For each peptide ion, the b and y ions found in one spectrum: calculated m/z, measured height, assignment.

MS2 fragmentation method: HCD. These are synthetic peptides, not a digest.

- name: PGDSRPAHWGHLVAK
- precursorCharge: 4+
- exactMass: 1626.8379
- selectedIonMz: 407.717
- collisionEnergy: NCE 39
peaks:
147.113,97% = y1+
155.081,13% = b2+
218.150,100% = y2+
257.124,11% = b5++
270.108,25% = b3+
284.184,4% = y5++
317.218,26% = y3+
341.169,5% = b7++
409.699,32% = b8++
430.302,13% = y4+
502.738,6% = b9++
513.242,19% = b5+
531.249,55% = b10++
567.361,5% = y5+
599.779,14% = b11++
624.383,15% = y6+
681.331,23% = b7+
810.462,4% = y7+
818.390,43% = b8+
1004.470,6% = b9+
1061.491,22% = b10+
$$$$

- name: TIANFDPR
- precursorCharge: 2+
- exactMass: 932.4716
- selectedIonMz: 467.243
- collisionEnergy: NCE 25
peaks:
175.119,1% = y1+
215.139,30% = b2+
272.172,81% = y2+
286.176,6% = b3+
324.659,1% = y5++
360.177,1% = y6++
387.199,2% = y3+
400.219,2% = b4+
416.719,1% = y7++
534.267,4% = y4+
547.287,1% = b5+
648.310,15% = y5+
662.314,4% = b6+
719.347,100% = y6+
832.431,2% = y7+
$$$$

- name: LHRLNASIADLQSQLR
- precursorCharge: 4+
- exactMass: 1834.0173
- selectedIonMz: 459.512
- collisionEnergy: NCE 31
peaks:
175.119,26% = y1+
204.129,2% = b3++
251.150,11% = b2+
288.203,14% = y2+
353.211,10% = b6++
396.727,48% = b7++
416.262,18% = y3+
453.269,33% = b8++
488.788,23% = b9++
503.294,100% = y4+
546.301,90% = b10++
631.352,24% = y5+
634.378,4% = b5+
705.415,8% = b6+
792.448,22% = b7+
905.532,7% = b8+
930.500,2% = y8+
976.569,2% = b9+
1091.596,16% = b10+
$$$$

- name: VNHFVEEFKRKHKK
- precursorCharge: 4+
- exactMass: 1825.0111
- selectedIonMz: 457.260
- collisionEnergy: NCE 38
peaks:
147.113,100% = y1+
176.092,3% = b3++
214.119,15% = b2+
249.627,2% = b4++
275.208,61% = y2+
324.547,14% = y7+++
348.735,5% = y5++
351.178,100% = b3+
412.267,30% = y3+
412.783,18% = y6++
486.317,52% = y7++
498.246,55% = b4+
538.307,30% = y12+++
540.362,7% = y4+
550.838,38% = y8++
576.322,14% = y13+++
615.359,52% = y9++
664.893,42% = y10++
696.463,17% = y5+
738.428,51% = y11++
824.558,10% = y6+
971.626,8% = y7+
1100.669,5% = y8+
1229.711,5% = y9+
$$$$